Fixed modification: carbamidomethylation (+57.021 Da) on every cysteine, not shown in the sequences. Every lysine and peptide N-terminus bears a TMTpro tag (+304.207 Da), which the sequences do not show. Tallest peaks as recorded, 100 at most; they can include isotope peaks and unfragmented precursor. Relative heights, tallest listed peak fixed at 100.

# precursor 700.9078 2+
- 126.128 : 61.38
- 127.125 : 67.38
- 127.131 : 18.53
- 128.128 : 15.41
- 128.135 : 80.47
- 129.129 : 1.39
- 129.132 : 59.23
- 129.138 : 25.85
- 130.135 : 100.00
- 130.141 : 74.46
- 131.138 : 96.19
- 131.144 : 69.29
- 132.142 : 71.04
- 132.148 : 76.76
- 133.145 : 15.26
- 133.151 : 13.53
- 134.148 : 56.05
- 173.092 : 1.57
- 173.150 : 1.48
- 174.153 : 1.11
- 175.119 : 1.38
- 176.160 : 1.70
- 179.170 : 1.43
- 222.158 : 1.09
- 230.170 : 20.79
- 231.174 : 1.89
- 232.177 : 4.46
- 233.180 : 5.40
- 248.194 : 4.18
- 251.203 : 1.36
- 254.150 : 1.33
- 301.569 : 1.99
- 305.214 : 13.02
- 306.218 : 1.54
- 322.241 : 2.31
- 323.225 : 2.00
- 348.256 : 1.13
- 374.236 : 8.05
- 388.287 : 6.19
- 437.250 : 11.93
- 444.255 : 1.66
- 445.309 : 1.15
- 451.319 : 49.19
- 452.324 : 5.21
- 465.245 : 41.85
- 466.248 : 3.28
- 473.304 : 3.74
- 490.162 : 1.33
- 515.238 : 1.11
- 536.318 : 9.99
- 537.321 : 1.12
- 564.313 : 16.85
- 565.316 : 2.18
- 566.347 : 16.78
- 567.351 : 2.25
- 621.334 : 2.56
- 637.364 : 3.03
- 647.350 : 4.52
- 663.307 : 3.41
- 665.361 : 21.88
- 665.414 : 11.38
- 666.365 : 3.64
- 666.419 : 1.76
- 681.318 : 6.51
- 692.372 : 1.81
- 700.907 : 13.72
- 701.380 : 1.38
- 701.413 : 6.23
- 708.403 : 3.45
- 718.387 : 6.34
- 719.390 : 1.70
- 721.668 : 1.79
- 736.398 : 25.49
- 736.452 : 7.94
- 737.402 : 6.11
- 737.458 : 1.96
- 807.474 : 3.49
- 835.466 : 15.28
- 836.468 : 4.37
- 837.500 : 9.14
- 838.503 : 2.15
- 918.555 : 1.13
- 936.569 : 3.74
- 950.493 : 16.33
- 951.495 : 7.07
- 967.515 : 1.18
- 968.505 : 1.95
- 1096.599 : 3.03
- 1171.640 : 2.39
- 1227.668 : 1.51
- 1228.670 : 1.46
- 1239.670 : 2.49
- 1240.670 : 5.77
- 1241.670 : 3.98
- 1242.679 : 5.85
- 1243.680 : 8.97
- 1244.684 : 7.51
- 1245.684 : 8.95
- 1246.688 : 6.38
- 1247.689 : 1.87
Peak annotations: 451.319 y1+; 566.347 y2+; 665.414 y3+; 736.452 y4+; 837.500 y5+; 936.569 y6+; 465.245 b1+; 564.313 b2+; 665.361 b3+; 736.398 b4+; 835.466 b5+; 950.493 b6+; 918.555 y6-H2O+; 647.350 b3-H2O+; 718.387 b4-H2O+; 437.250 a1+; 536.318 a2+; 637.364 a3+; 708.403 a4+; 807.474 a5+; 700.907 parent++; 173.092 internal TA; 305.214 intact tag; 126.128 tag reporter; 127.125 tag reporter; 127.131 tag reporter; 128.128 tag reporter; 128.135 tag reporter; 129.129 tag reporter; 129.132 tag reporter; 129.138 tag reporter; 130.135 tag reporter; 130.141 tag reporter; 131.138 tag reporter; 131.144 tag reporter; 132.142 tag reporter; 132.148 tag reporter; 133.145 tag reporter; 133.151 tag reporter; 134.148 tag reporter; 306.218 intact tag isotope; 452.324 y1+ isotope; 466.248 b1+ isotope; 537.321 a2+ isotope; 565.316 b2+ isotope; 567.351 y2+ isotope; 666.365 b3+ isotope; 666.419 y3+ isotope; 701.413 parent++ isotope; 719.390 b4-H2O+ isotope; 737.402 b4+ isotope; 737.458 y4+ isotope; 836.468 b5+ isotope; 838.503 y5+ isotope; 951.495 b6+ isotope
Leading candidate: CVTAVDK
Match confidence: 99%
Close rivals: none close
Chemical formula: C48[13C]14H107N11[15N]4O18S; Precursor error: +1.4 ppm; Explained intensity: 89%; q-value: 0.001; Source protein: Triple functional domain protein (Trio, F1M0Z1); Location: 1220-1226; Precursor neutral mass: 1399.801 Da; Order not shown by the fragments: none

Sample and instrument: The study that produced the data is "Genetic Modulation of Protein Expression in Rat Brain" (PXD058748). The sample analysed here came from Rattus norvegicus. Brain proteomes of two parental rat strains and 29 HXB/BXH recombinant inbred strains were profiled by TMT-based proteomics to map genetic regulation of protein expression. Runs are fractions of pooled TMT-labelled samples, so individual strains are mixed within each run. Conditions of this sample: material: whole brain. Enzyme used for proteolysis: trypsin. Instrument used: Orbitrap Fusion. Fragmentation used: HCD.